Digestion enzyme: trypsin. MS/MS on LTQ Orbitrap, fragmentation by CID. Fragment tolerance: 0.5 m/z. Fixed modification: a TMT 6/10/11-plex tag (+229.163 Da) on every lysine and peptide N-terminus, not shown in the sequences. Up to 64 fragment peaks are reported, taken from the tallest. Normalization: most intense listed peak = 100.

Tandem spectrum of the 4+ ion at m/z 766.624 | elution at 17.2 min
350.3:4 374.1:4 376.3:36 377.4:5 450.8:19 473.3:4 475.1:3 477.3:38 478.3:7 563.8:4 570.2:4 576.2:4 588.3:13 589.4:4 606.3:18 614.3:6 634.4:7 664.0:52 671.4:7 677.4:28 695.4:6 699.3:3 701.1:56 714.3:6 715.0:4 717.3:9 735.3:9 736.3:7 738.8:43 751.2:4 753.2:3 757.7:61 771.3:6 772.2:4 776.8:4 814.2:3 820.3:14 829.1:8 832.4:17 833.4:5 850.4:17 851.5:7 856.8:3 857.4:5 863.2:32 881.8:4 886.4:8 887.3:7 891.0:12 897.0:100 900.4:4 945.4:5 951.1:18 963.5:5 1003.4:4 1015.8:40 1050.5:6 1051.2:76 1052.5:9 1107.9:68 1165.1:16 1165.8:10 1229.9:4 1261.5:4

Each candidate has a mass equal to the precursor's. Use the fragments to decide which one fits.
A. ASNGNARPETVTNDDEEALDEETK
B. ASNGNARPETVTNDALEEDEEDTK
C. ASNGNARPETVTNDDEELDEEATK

ASNGNARPETVTNDDEEALDEETK, listed as A. The counts of b and y ions that match are 21 for A, 13 for B and 14 for C.

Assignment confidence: very strong, 99%
Assigned peaks: y1 = 376.3, y1 iso1 = 377.4, b7 2+ = 450.8, y2 = 477.3, y2 iso1 = 478.3, b9 2+ = 563.8, y3-H2O = 588.3, y3 = 606.3, b10 2+ = 614.3, b11 2+ = 664.0, b12 2+ = 714.3, y4-H2O = 717.3, y4 = 735.3, b13 2+ = 771.3, b14 2+ = 829.1, y5-H2O = 832.4, y5 = 850.4, y5 iso1 = 851.5, b15 2+ = 886.4, b7 = 900.4, y6-H2O = 945.4, b16 2+ = 951.1, y6 = 963.5, b17 2+ = 1015.8, b18 2+ = 1051.2, b19 2+ = 1107.9, b20 2+ = 1165.1